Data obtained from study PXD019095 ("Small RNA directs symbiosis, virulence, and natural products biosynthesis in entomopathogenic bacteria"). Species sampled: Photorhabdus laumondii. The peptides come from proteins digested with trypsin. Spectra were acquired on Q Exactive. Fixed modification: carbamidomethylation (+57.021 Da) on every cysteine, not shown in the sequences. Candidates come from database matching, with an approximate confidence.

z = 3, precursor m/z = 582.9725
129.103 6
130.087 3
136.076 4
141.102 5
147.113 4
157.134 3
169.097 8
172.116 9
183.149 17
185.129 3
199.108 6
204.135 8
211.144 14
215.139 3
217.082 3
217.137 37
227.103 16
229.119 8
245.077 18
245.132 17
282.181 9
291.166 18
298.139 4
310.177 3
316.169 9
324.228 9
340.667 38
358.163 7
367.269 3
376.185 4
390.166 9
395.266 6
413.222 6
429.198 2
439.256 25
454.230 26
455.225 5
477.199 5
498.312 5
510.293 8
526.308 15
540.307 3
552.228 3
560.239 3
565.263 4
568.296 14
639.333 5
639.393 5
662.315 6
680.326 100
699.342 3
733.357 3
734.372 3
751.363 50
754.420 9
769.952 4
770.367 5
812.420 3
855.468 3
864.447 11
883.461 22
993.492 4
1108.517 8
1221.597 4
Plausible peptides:
1) MIAPILDEIAPEYSGK (prob. 0.99)
Formula: C79H127N17O25S
Calculated mass: 1745.8910 Da
Mass error: +2.7 ppm
Intensity explained: 92%
Cleavages seen: 13 of 15
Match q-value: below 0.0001
Observed mass: 1745.896 Da
Residues whose order the peaks leave open: M1-I2, P11-E12
Peak labels: y1-H2O at 129.103, y1-NH3 at 130.087, imm(Y) at 136.076, int AP-CO at 141.102, y1 at 147.113, int IA-CO at 157.134, int AP at 169.097, int PI-CO at 183.149, int IA at 185.129, int PE-CO at 199.108, y2 at 204.135, int PI at 211.144, int DE-CO at 217.082, a2 at 217.137, int PE at 227.103, int LD at 229.119, int DE at 245.077, b2 at 245.132, int IAP at 282.181, y3 at 291.166, int APE at 298.139, b3 at 316.169, int PIL at 324.228, y6²⁺ at 340.667, int LDE at 358.163, y7²⁺ at 376.185, int PEY at 390.166, int IAPI at 395.266, b4 at 413.222, int DEIA at 429.198, int PILD at 439.256, y4 at 454.230, y4 M+1 at 455.225, int PEYS at 477.199, a5 at 498.312, b5 at 526.308, y5-H2O at 565.263, int PILDE at 568.296, b6 at 639.393, y6-H2O at 662.315, y6 at 680.326, y7-H2O at 733.357, y7-H2O M+1 at 734.372, y7 at 751.363, b7 at 754.420, a8 at 855.468, y8 at 864.447, b8 at 883.461, y9 at 993.492, y10 at 1108.517, y11 at 1221.597